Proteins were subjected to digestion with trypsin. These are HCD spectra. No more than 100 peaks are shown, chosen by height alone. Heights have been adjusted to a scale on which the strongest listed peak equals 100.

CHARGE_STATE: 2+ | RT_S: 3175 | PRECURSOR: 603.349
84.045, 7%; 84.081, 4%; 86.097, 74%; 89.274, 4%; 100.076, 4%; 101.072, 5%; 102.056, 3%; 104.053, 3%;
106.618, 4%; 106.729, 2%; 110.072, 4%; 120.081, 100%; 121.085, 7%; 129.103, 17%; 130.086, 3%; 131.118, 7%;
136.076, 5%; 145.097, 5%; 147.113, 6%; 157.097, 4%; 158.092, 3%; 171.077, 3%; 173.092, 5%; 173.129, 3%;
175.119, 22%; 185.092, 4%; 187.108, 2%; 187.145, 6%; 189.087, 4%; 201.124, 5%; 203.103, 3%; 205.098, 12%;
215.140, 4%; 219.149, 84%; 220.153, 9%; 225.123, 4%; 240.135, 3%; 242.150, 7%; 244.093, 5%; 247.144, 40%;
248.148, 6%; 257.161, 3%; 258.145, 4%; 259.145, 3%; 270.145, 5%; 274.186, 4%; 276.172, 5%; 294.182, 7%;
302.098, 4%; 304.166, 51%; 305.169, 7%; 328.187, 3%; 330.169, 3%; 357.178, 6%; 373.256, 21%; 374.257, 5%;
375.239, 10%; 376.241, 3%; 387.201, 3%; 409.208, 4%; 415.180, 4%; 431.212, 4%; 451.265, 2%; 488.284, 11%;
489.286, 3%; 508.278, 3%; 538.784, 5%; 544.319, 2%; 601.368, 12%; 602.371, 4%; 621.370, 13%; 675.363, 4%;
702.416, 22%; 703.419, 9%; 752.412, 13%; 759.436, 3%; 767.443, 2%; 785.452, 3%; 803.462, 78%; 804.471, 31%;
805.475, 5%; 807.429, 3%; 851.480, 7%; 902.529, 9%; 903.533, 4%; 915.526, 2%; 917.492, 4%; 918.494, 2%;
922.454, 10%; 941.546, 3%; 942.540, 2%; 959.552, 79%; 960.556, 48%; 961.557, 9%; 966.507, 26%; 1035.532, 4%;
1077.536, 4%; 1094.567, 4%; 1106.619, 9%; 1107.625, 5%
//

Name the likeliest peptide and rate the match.
VFGVTTLDVVR
Certainty: high

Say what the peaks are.
120.081: F immonium | 219.149: a2 | 959.552: y9 | 803.462: y7 | 86.097: L/I immonium | 304.166: b3 | 960.556: y9 isotope | 247.144: b2 | 804.471: y7 isotope | 175.119: y1 | 702.416: y6 | 373.256: y3 | 129.103: internal GV-CO | 601.368: y5 | 205.098: internal FG | 488.284: y4 | 1106.619: y10 | 902.529: y8 | 220.153: a2 isotope | 703.419: y6 isotope | 961.557: y9 2nd isotope | 121.085: F immonium isotope | 305.169: b3 isotope | 248.148: b2 isotope | 187.145: internal TL-CO | 201.124: internal VT | 276.172: a3 | 1107.625: y10 isotope | 805.475: y7 2nd isotope | 374.257: y3 isotope | 602.371: y5 isotope | 274.186: y2 | 903.533: y8 isotope | 185.092: internal TT-H2O | 157.097: internal GV | 431.212: internal TTLD | 215.140: internal TL | 258.145: internal GVT | 941.546: y9-H2O | 158.092: y1-NH3 | 257.161: y2-NH3 | 240.135: internal GVT-H2O | 173.129: internal VT-CO | 328.187: internal LDV | 785.452: y7-H2O | 489.286: y4 isotope | 203.103: internal TT

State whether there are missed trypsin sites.
Missed cleavages: none.

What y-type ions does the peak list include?
y1, y2, y3, y4, y5, y6, y7, y8, y9 and y10.

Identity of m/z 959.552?
You are looking at y9 at m/z 959.552, which corresponds to the last 9 residues (GVTTLDVVR), charge 1+.

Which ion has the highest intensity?
The peak at m/z 120.081 is F immonium: the immonium ion of phenylalanine.